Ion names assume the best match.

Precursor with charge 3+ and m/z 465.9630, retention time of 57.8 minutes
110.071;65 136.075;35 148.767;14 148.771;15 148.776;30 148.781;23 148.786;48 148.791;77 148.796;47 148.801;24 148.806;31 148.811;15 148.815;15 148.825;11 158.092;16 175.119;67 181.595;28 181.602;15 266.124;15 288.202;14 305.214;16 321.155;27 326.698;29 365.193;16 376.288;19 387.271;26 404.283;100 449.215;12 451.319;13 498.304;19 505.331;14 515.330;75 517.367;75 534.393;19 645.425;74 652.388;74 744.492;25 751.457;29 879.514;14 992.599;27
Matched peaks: y1 +R at 175.119; y2 +L at 288.202; y3 +V at 387.271; y4 +Q at 515.330; y5 +H at 652.388; y5 2+ at 326.698; y6 +V at 751.457; y7 +Q at 879.514; y8 +L at 992.599; b1 +[TMTpro]-V at 404.283; b2 +L at 517.367; b3 +Q at 645.425; b4 +V at 744.492; y1-NH3 at 158.092; y4-NH3 at 498.304; a1 at 376.288; int HQ at 266.124; int QVH at 365.193; imm H at 110.071; intact tag at 305.214
Peptide matches:
#1 [TMTpro]-VLQVHQVLR (confident, 99%)
Modifications: a TMTpro tag on the N-terminus
Monoisotopic mass: 1394.8683 Da
Error: -0.8 ppm
Matched intensity: 61%
Backbone bonds with an ion: 8 of 8
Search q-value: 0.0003
Protein match: Ubiquitin-associated domain-containing protein 2 (Ubac2, Q8R1K1)
Location: 197-205

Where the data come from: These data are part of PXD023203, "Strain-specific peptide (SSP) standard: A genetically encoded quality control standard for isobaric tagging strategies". Source organism: Mus musculus. Experimental condition: material: liver; mixed channels: liver from 8 mouse strains (129S1/SvImJ, A/J, C57BL/6J, CAST/EiJ, NOD/ShiLtJ, NZO/HlLtJ, PWK/PhJ, WSB/EiJ). Protease used: trypsin. Measured on Orbitrap Eclipse (HCD).